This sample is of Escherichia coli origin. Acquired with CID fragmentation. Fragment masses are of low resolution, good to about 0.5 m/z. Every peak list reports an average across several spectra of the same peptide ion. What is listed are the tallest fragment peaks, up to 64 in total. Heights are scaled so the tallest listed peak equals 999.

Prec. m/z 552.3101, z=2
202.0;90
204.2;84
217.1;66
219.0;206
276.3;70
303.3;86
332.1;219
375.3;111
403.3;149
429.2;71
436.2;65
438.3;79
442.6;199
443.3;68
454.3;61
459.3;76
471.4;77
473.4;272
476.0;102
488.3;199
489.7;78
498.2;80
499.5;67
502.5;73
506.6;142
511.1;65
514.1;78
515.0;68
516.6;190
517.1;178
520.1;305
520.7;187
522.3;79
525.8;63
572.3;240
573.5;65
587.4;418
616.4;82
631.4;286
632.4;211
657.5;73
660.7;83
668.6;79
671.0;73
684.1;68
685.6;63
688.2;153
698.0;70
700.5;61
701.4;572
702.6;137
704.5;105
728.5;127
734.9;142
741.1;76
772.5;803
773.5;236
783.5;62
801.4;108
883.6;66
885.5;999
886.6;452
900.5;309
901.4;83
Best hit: AM(+15.99)LAEVGLVGK - 0.99
PTMs: oxidation on M2
Elemental formula: C48H86N12O15S
Calculated mass: 1102.6056 Da
Share of listed intensity explained: 57%
Bonds covered: 9 of 10
Organism: Escherichia coli
Stretches of unproven order: G10-K11
Identified fragments: 204.2 y2 | 303.3 y3 | 473.4 y5 | 572.3 y6 | 701.4 y7 | 772.5 y8 | 885.5 y9 | 443.3 y9(2+) | 517.1 y10(2+) | 219.0 b2 | 332.1 b3 | 403.3 b4 | 631.4 b6 | 688.2 b7 | 801.4 b8 | 900.5 b9 | 514.1 b5-H2O | 783.5 b8-H2O | 375.3 a4 | 702.6 y7 M+1 | 773.5 y8 M+1 | 886.6 y9 M+1 | 901.4 b9 M+1